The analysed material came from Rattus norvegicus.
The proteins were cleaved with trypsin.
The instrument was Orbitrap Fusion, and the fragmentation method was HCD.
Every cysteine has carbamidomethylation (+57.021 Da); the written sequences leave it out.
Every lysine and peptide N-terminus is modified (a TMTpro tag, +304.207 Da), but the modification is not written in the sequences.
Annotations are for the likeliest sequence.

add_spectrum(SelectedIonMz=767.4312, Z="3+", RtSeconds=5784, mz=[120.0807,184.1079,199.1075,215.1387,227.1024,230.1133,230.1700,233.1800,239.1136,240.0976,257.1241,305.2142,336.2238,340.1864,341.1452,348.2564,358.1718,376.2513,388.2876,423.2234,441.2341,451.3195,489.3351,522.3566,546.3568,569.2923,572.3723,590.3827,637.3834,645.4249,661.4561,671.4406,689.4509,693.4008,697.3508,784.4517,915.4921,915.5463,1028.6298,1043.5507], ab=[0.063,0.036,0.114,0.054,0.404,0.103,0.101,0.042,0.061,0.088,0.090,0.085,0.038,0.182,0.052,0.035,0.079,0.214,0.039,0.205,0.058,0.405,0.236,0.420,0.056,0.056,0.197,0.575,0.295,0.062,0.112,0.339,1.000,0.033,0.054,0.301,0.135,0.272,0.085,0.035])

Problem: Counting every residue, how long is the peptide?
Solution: Peptide length = 15 residues.

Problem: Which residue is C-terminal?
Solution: Lysine, K.

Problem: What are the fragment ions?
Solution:
120.0807,imm. F
199.1075,internal PE-CO
215.1387,internal LT
227.1024,internal PE
230.1133,internal TQ
257.1241,internal QQ
305.2142,cleaved tag
340.1864,internal PEL
348.2564,a1
358.1718,internal TQQ
376.2513,b1
441.2341,internal PELT
451.3195,y1
489.3351,b2
522.3566,y2
569.2923,internal PELTQ
572.3723,b3-H2O
590.3827,b3
637.3834,y3
661.4561,a4
671.4406,b4-H2O
689.4509,b4
697.3508,internal PELTQQ
784.4517,y4
915.4921,y5
915.5463,b6
1028.6298,b7
1043.5507,y6

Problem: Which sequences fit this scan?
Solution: ALTVPELTQQMFDAK [near certain]

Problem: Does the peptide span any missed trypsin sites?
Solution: None present.

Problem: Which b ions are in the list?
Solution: b1, b2, b3, b4, b6 and b7.